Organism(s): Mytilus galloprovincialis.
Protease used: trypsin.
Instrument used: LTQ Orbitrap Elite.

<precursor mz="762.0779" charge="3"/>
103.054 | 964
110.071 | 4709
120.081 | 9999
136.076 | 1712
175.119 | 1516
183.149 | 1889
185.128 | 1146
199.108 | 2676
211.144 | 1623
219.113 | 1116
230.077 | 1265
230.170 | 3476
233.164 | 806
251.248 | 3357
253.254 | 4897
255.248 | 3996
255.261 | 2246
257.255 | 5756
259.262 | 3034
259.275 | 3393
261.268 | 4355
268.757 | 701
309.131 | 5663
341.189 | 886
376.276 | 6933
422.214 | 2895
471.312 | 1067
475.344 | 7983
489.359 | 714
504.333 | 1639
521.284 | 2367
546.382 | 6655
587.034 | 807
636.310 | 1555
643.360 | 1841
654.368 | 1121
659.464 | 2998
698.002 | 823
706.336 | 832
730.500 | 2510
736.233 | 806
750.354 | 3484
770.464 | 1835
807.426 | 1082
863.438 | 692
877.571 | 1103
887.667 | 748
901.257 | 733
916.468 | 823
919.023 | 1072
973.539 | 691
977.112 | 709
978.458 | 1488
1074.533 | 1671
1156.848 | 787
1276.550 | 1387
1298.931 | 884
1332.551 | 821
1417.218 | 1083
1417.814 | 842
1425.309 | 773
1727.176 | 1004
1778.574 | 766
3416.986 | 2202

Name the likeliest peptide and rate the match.
NGHLVDNLDNDSLFALAVK[+229.1629] (0.99)

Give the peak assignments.
110.071 -> H immonium | 120.081 -> F immonium | 185.128 -> internal AL | 219.113 -> internal FA | 230.077 -> internal DN | 230.170 -> cleaved tag | 309.131 -> b(3) | 376.276 -> y(1) | 422.214 -> b(4) | 475.344 -> y(2) | 521.284 -> b(5) | 546.382 -> y(3) | 636.310 -> b(6) | 659.464 -> y(4) | 730.500 -> y(5) | 750.354 -> b(7) | 863.438 -> b(8) | 877.571 -> y(6) | 978.458 -> b(9) | 1276.550 -> b(12)-H2O

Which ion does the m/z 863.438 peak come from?
The identity of the m/z 863.438 peak is b(8): the first 8 residues (NGHLVDNL), charge 1+.

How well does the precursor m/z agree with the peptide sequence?
The calculated m/z equals 762.0760; accordingly, the error equals +2.5 ppm.

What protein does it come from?
Fascin (MGAL_10B027908, A0A8B6FU64), residues 200 to 218; the same sequence is also encoded elsewhere (other genes: 1).

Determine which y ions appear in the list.
y1, y2, y3, y4, y5 and y6.